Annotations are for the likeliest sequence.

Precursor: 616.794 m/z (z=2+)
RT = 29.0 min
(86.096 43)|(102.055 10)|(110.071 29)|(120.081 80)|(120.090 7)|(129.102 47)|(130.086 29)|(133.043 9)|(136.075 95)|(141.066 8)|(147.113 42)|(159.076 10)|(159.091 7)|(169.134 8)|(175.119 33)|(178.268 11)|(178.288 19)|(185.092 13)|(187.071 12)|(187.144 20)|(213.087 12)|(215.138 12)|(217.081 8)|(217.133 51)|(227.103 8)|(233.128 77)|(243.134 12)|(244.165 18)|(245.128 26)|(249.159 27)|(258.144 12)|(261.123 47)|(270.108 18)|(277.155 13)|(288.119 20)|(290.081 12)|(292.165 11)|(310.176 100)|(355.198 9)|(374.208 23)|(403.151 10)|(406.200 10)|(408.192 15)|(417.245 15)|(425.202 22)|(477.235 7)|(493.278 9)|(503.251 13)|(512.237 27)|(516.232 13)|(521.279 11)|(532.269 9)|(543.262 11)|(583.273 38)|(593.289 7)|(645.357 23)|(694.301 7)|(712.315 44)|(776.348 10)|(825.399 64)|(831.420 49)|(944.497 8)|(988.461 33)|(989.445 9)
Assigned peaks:
Imm-L/I 86.10
Imm-E 102.06
Imm-F 120.08
y1-H2O 129.10
y1-NH3 130.09
Imm-Y 136.08
internal-AS-H2O 141.07
y1 147.11
internal-AS 159.08
internal-LE-CO 215.14
a2 217.13
internal-PY-CO 233.13
internal-LE 243.13
b2 245.13
internal-YL-CO 249.16
internal-PY 261.12
internal-EAS-H2O 270.11
internal-YL 277.16
internal-EAS 288.12
y2-H2O 292.17
y2 310.18
internal-PYL 374.21
internal-YLE 406.20
b3 408.19
y3 425.20
internal-YLEA 477.24
a4 493.28
internal-PYLE 503.25
y4 512.24
b4 521.28
y9^2 543.26
y5 583.27
y6-H2O 694.30
y6 712.32
y7 825.40
y8 988.46
Assignment: FPYLEASDYK (prob. 0.99)
Modified residues: none | Formula: C59H81N11O18 | Calculated monoisotopic mass: 1231.5761 Da | Share of listed intensity explained: 73% | Cleavages seen: 9 of 9 | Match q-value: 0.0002 | Protein: Interleukin-13 receptor subunit alpha-2 (IL13RA2, Q14627) | Protein positions: 199-208 | Order taken from the database: none

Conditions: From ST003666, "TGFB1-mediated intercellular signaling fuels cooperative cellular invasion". The material is from Homo sapiens. Proteins were proteolysed with trypsin. Tandem mass spectra were obtained on Thermo Orbitrap Fusion Lumos Tribrid by means of HCD fragmentation.